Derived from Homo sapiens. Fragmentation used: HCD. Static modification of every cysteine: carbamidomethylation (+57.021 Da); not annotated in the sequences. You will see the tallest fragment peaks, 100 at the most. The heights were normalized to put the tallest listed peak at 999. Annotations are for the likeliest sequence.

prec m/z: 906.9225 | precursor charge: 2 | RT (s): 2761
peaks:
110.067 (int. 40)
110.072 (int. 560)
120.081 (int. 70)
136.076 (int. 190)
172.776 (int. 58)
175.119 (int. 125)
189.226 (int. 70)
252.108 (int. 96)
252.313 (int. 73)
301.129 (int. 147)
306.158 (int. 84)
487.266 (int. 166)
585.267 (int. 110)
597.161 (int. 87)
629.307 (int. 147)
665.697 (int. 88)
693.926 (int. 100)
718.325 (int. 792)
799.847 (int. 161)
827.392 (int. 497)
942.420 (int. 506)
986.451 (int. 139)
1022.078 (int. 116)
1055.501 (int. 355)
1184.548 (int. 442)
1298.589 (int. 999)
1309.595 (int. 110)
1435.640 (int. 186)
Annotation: imm(H) = 110.072, imm(Y) = 136.076, y_1 = 175.119, int HN = 252.108, int YH = 301.129, y_2 = 306.158, b_5 = 629.307, y_11++ = 718.325, y_12++ = 799.847, y_6 = 827.392, y_7 = 942.420, b_8 = 986.451, y_8 = 1055.501, y_9 = 1184.548, y_10 = 1298.589, y_11 = 1435.640
Potential peptides:
* ITYHNELDMNLYMR: near certain
Monoisotopic mass: 1811.8335 Da
Explained intensity: 83%
Bond coverage: 9 of 13
Residues the ladder does not order: I1-T2, M9-Y12